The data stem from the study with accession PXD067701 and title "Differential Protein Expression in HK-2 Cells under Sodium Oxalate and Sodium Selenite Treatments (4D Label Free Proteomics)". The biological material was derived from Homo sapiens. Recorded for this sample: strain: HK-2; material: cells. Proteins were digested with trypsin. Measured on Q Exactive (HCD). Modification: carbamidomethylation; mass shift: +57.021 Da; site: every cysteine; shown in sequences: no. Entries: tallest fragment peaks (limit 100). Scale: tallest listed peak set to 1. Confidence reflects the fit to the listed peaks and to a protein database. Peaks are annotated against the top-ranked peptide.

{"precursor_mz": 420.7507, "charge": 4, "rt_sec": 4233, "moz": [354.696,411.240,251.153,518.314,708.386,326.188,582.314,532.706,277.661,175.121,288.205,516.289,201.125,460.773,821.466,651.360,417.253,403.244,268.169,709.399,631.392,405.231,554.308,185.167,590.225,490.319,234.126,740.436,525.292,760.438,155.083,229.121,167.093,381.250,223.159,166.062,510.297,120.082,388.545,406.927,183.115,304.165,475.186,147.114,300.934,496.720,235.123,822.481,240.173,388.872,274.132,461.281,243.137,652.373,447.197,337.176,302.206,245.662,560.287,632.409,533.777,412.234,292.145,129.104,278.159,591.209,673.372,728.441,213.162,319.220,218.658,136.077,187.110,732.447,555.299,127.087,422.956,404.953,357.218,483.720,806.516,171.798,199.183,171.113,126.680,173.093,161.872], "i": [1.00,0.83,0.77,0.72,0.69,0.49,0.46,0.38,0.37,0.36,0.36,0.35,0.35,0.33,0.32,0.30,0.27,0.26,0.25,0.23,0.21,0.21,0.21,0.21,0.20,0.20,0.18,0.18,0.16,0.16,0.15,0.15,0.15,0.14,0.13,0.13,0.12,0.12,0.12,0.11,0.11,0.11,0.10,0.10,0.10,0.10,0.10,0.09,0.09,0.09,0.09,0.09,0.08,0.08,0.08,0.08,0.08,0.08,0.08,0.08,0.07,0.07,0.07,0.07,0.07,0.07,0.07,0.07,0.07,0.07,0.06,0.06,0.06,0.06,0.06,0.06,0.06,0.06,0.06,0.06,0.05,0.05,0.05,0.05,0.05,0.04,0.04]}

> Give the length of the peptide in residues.
It contains 15 residues.

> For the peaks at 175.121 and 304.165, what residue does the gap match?
The separation is 129.044, consistent with glutamate (E) at residue mass 129.043.

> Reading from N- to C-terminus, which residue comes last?
R (arginine).

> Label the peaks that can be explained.
- 127.087: internal PG-28
- 155.083: internal PG
- 171.113: internal GL
- 175.121: y1
- 185.167: internal VL-28
- 201.125: internal EV-28
- 213.162: internal VL
- 223.159: a2
- 229.121: internal EV
- 235.123: internal HP
- 243.137: internal LE
- 251.153: b2
- 268.169: internal PGL
- 277.661: y4(2+)
- 292.145: internal HPG
- 304.165: y2
- 326.188: y5(2+)
- 354.696: y6(2+)
- 381.250: internal PGLL
- 405.231: b4
- 411.240: y7(2+)
- 417.253: y3
- 460.773: y8(2+)
- 490.319: a5
- 510.297: internal PGLLE
- 516.289: y9-18(2+)
- 518.314: b5
- 525.292: y9(2+)
- 554.308: y4
- 631.392: b6
- 651.360: y5
- 708.386: y6
- 732.447: a7
- 760.438: b7
- 821.466: y7

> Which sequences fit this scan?
LHPGLLEVLGPHLER (confidence 99%)

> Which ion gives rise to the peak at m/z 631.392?
m/z 631.392, ion b6, the first 6 residues (LHPGLL), charge 1+.

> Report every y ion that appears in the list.
y1, y2, y3, y4, y5, y6, y7, y8 and y9.